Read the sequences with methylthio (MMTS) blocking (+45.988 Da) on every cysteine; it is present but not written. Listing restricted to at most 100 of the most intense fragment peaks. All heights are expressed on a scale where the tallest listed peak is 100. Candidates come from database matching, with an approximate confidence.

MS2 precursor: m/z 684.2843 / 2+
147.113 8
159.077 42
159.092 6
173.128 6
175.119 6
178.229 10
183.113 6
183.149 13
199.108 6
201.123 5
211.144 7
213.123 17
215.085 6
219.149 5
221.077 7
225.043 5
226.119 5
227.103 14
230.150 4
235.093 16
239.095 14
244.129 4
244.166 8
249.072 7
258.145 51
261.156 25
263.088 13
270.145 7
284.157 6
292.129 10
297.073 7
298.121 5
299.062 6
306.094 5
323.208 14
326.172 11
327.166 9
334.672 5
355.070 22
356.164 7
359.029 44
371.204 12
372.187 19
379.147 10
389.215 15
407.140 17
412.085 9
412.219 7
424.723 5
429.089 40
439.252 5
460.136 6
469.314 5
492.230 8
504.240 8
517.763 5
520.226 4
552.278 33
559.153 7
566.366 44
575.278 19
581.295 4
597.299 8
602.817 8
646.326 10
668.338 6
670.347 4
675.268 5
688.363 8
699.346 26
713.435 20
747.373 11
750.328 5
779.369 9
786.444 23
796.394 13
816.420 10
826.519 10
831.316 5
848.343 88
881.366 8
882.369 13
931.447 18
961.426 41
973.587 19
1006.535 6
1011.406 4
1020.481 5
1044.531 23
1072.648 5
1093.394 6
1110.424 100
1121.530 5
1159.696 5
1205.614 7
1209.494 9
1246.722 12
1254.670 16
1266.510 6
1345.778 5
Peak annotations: 147.113: y(1) | 261.156: y(2) | 389.215: y(3) | 552.278: y(4) | 699.346: y(5) | 848.343: y(6) | 961.426: y(7) | 1110.424: y(8) | 1209.494: y(9) | 1266.510: y(10) | 159.077: b(2) | 258.145: b(3) | 407.140: b(4) | 520.226: b(5) | 244.129: y(2)-17 | 371.204: y(3)-18 | 372.187: y(3)-17 | 831.316: y(6)-17 | 1093.394: y(8)-17 | 230.150: a(3) | 379.147: a(4) | 492.230: a(5) | 306.094: internal GVC | 412.085: internal CIC | 460.136: internal CFY | 559.153: internal CICF
Sequences that fit:
1. TGVCICFYQNK, 0.99
PTMs: only the fixed ones; Molecular formula: C58H90N14O16S4; Calculated monoisotopic mass: 1366.5542 Da; Backbone bonds with an ion: 10 of 10; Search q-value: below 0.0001; Protein's organism: Mus musculus; Precursor neutral mass: 1366.554 Da

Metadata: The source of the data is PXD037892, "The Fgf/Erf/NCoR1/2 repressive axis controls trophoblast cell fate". Sample organism: Mus musculus. Conditions of this sample: strain: TSGFP trophoblast stem cell line; material: trophoblast stem cells; genotype: Tbl1x-3xFlag overexpression; treatment: PD0325901; dose: 3 µM; extract: anti-FLAG co-immunoprecipitation of nuclear extract, on-bead digest; method: Orbitrap Fusion Lumos. Digestion: trypsin. Which fragmentation method? HCD.